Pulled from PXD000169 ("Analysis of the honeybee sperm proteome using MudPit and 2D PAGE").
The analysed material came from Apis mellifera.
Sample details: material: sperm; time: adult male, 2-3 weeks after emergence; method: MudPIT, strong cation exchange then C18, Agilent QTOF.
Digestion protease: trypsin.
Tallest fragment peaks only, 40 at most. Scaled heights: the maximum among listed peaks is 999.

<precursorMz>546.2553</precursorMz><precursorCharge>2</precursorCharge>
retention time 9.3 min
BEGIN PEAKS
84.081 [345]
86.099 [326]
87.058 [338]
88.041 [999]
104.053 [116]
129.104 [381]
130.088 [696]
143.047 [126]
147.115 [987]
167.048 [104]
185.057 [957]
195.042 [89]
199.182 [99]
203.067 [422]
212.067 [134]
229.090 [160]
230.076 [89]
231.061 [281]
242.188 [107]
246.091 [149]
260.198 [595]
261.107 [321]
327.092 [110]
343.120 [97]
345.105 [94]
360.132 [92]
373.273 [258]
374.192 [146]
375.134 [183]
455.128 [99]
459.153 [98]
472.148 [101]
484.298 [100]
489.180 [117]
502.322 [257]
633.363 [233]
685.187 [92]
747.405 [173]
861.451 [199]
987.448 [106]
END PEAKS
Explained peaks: 147.115 y1 +K, 260.198 y2 +I, 373.273 y3 +I, 502.322 y4 +E, 633.363 y5 +M, 747.405 y6 +N, 861.451 y7 +N, 231.061 b2 +DD, 345.105 b3 +N, 459.153 b4 +N, 129.104 y1-H2O, 130.088 y1-NH3, 242.188 y2-H2O, 327.092 b3-H2O, 88.041 a1, 203.067 a2, 229.090 NN internal, 230.076 DN internal, 246.091 NM internal, 360.132 NNM internal, 375.134 NME internal, 489.180 NNME internal, 84.081 imm(K-NH3), 86.099 imm(L/I), 87.058 imm(N), 104.053 imm(M)
Candidates:
- DDNNMEIIK [very strong, 99%]
Calculated mass: 1090.4965 Da; Matched intensity: 75%; Bonds covered: 7 of 8; Source protein: Multiple inositol polyphosphate phosphatase 1 (100578307, A0A7M7G9X0); Precursor neutral mass: 1090.496 Da; Order taken from the database: none